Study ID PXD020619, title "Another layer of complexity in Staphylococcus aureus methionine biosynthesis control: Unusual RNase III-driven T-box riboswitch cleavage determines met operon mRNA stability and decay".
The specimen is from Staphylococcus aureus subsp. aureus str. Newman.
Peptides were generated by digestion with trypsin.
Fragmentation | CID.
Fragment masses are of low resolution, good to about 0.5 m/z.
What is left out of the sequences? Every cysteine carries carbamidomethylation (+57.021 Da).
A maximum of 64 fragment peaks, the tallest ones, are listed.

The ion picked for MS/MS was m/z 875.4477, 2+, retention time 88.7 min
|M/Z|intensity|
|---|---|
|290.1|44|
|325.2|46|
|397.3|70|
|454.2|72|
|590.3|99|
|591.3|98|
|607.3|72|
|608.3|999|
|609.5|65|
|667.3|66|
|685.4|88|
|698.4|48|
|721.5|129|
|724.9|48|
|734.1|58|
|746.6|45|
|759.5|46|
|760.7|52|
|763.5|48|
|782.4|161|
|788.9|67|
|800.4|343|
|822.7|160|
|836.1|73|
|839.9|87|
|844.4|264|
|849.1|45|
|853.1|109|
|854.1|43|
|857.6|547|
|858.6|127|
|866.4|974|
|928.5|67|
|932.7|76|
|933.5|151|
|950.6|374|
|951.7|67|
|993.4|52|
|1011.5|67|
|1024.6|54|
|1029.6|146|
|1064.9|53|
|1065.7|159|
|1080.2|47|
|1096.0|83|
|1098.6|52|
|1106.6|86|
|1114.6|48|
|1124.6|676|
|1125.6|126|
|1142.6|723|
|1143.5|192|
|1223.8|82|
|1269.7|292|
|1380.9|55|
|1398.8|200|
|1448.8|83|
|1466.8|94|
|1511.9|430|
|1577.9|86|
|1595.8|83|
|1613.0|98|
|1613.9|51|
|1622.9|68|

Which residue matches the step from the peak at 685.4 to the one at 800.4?
The peaks are 115.0 apart, matching aspartate (D) with residue mass 115.0.

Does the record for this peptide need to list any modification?
Yes, modified as follows: a heavy SILAC label on K15.

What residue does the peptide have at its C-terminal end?
Lysine, symbol K.

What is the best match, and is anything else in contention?
HTLEGFDQTLPNLEK(+8) 99%

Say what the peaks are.
608.3 [y5] | 866.4 [precursor-H2O 2+] | 1142.6 [b10] | 1124.6 [b10-H2O] | 1511.9 [y13] | 950.6 [y8] | 800.4 [b7] | 1269.7 [y11] | 1398.8 [y12] | 1143.5 [b10 M+1] | 782.4 [b7-H2O] | 822.7 [y7] | 1065.7 [y9] | 933.5 [y8-NH3] | 1029.6 [b9] | 721.5 [y6] | 590.3 [y5-H2O] | 1613.0 [y14] | 1466.8 [b13] | 685.4 [b6] | 1577.9 [b14-H2O] | 1595.8 [b14] | 1448.8 [b13-H2O] | 932.7 [y8-H2O] | 397.3 [y3] | 1011.5 [b9-H2O] | 951.7 [y8 M+1] | 928.5 [b8] | 667.3 [b6-H2O] | 609.5 [y5 M+1] | 734.1 [b13 2+] | 1380.9 [y12-H2O] | 1613.9 [y14 M+1] | 1114.6 [a10]

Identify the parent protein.
Phosphopentomutase (deoB, A6QDC3), residues 37 to 51.

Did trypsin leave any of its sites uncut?
Zero missed sites.

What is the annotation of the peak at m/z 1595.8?
m/z 1595.8 represents b14, namely the first 14 residues (HTLEGFDQTLPNLE), charge 1+.